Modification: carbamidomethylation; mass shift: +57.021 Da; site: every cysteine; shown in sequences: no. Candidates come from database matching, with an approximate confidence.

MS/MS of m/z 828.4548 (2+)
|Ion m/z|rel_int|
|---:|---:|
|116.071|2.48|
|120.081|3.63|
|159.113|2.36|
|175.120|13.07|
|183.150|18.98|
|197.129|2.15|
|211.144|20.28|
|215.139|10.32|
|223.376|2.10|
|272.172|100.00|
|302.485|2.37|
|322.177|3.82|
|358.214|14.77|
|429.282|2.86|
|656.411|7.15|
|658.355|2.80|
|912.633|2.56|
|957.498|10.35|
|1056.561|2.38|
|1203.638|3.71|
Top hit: ELPLFVALDGITDPR
Conf.: high, 90%
Chemical formula: C76H122N18O23
Mass error: +1.2 ppm
Bond coverage: 6 of 14
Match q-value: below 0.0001
Order taken from the database: E1-L4, A7-D9, G10-D13
Peak annotations: 175.12 y1 | 272.17 y2 | 658.36 y6 | 957.50 y9 | 1056.56 y10 | 1203.64 y11 | 322.18 b3-H2O | 215.14 a2 | 183.15 int. LP-CO | 211.14 int. LP | 358.21 int. PLF | 120.08 imm F

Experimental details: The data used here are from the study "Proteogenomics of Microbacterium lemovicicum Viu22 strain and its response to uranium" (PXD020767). The material is from Microbacterium sp. LEw-1055. Recorded for this sample: strain: Viu22. Peptides were produced with trypsin as the protease. Measured on Q Exactive HF.